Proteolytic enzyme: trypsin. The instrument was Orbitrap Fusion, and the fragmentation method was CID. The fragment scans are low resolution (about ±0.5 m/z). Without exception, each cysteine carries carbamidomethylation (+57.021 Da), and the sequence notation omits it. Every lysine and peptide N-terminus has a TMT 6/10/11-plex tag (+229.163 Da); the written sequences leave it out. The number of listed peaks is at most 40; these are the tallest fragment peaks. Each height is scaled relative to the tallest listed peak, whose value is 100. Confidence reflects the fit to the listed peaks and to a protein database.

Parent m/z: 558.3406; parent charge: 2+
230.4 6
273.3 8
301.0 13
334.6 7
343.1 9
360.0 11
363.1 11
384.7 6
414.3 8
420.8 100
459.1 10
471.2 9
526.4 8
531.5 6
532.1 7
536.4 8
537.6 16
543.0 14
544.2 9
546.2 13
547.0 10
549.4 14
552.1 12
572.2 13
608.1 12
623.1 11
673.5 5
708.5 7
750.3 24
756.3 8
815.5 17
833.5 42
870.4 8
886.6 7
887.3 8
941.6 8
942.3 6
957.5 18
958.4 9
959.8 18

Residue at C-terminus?
Arginine (R)

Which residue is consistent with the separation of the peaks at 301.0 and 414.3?
For a gap of 113.3, the match is leucine or isoleucine (L/I), with residue mass 113.1.

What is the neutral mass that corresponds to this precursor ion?
Evaluating 2 × (m/z − 1.00728) gives 1114.667 Da.

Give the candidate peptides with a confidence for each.
ALGLTANAR (confident, 99%)

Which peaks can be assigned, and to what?
360.0 y3+; 532.1 y5+; 815.5 y8+; 301.0 b1+; 414.3 b2+; 471.2 b3+; 756.3 b6+; 870.4 b7+; 941.6 b8+; 273.3 a1+; 549.4 precursor-H2O++